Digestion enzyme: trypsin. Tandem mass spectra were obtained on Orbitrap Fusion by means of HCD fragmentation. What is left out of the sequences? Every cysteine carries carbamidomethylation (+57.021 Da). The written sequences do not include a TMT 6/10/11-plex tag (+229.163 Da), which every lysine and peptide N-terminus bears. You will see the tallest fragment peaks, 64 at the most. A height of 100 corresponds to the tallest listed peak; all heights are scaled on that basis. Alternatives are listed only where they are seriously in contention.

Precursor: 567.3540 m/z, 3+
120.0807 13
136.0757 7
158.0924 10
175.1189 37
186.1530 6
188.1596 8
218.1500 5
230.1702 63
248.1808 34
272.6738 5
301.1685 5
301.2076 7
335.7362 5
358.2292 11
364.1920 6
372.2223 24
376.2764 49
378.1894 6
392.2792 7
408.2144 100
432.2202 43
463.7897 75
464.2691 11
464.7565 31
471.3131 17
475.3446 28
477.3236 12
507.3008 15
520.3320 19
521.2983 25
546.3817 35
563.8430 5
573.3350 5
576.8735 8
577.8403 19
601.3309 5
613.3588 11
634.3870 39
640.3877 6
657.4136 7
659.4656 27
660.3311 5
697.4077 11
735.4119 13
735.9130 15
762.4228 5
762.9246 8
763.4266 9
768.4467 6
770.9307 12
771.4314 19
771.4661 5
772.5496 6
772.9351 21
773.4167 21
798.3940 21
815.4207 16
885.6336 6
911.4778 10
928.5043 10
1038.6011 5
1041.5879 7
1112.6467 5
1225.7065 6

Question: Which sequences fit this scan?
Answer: GREQDLILAVK, firm

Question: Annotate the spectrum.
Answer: 376.2764: y1, 475.3446: y2, 546.3817: y3, 659.4656: y4, 772.5496: y5, 885.6336: y6, 815.4207: b5, 408.2144: b5^2, 928.5043: b6, 464.7565: b6^2, 1041.5879: b7, 521.2983: b7^2, 577.8403: b8^2, 1225.7065: b9, 613.3588: b9^2, 798.3940: b5-NH3, 911.4778: b6-NH3, 230.1702: whole tag

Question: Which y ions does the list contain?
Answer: y1, y2, y3, y4, y5 and y6.

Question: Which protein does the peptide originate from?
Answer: Caskin-2 (Caskin2, A6HKQ8), residues 2 to 12.

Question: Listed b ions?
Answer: b5, b6, b7, b8 and b9.